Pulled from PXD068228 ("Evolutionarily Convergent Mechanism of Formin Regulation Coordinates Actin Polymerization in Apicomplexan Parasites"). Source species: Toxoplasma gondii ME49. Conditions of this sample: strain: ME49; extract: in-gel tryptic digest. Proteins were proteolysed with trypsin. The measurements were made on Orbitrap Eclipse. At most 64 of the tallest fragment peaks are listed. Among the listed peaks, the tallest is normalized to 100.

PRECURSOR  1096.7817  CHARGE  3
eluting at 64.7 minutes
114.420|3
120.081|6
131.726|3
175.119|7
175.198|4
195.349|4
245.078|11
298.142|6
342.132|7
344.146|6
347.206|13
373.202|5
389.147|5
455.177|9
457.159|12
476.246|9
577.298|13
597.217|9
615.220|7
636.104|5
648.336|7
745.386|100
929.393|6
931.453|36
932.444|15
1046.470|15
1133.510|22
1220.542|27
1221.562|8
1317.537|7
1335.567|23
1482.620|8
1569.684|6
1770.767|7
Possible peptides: {"EDVEC[Carbamidomethyl]SPDEDGTLASNSFDSSDGEPATETAR": 0.99}
Mods: carbamidomethylation on C5; Formula: C130H198N36O62S; Mass error: +2.0 ppm; Protein: Carrier superfamily protein (TGME49_208560, S8FC35); Protein positions: 202-232; Neutral mass: 3287.323 Da; Order not shown by the fragments: E1-D2, E4-A14, S15-N16, G23-E24, T29-A30
Peak annotations: y7 745.386, y9 931.453, y12 1220.542, y13 1335.567, y11 1133.510, y10 1046.470, y3 347.206, y5 577.298, internal PDED 457.159, b2 245.078, y4 476.246, b4-H2O 455.177, y14 1482.620, y6 648.336, internal PDE 342.132, y1 175.119, y17 1770.767, b3 344.146, Imm-F 120.081, y15 1569.684, internal EPA 298.142, internal VEC[Carbamidomethyl] 389.147, y7²⁺ 373.202